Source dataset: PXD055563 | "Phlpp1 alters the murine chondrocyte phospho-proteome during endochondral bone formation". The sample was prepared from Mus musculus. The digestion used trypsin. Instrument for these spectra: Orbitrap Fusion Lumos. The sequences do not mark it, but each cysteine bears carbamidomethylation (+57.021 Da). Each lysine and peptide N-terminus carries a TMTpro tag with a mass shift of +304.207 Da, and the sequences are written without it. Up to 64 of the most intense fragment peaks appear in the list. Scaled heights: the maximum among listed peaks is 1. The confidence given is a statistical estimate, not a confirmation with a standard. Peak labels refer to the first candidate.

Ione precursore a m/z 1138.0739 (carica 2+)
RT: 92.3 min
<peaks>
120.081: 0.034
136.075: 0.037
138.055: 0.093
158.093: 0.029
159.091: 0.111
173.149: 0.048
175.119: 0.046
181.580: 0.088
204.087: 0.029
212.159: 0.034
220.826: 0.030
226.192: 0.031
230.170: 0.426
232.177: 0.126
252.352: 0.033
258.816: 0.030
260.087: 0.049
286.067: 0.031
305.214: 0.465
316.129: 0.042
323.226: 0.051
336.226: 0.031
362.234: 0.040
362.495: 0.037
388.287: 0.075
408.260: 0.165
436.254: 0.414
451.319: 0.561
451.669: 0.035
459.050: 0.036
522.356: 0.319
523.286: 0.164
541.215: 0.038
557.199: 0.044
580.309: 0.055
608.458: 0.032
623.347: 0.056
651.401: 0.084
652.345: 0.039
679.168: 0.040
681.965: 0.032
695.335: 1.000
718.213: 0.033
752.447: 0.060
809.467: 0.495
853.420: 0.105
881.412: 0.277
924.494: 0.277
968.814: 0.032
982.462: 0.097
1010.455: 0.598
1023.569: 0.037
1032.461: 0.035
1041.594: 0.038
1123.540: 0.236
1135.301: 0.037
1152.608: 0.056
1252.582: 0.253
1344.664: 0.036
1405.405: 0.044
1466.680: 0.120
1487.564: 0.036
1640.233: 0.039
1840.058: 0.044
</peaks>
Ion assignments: 451.32 (y1 +K), 522.36 (y2 +A), 651.40 (y3 +E), 752.45 (y4 +T), 809.47 (y5 +G), 924.49 (y6 +N[+0.9840]), 1023.57 (y7 +V), 1152.61 (y8 +E), 436.25 (b1 +M), 523.29 (b2 +S), 580.31 (b3 +G), 695.34 (b4 +D), 881.41 (b5 +W), 1010.46 (b6 +E), 1123.54 (b7 +L), 1252.58 (b8 +E), 1466.68 (b10 +VN[+0.9840]), 408.26 (a1), 853.42 (a5), 982.46 (a6), 260.09 (SGD internal), 316.13 (WE internal), 159.09 (immonium W), 305.21 (whole tag)
ID: MSGDWELEVN[+0.9840]GTEAK
Confidence: high
Calculated monoisotopic mass: 2274.1335 Da
Precursor error: -0.1 ppm
Intensity explained: 74%
Cleavages seen: 14 of 14
Neutral mass: 2274.133 Da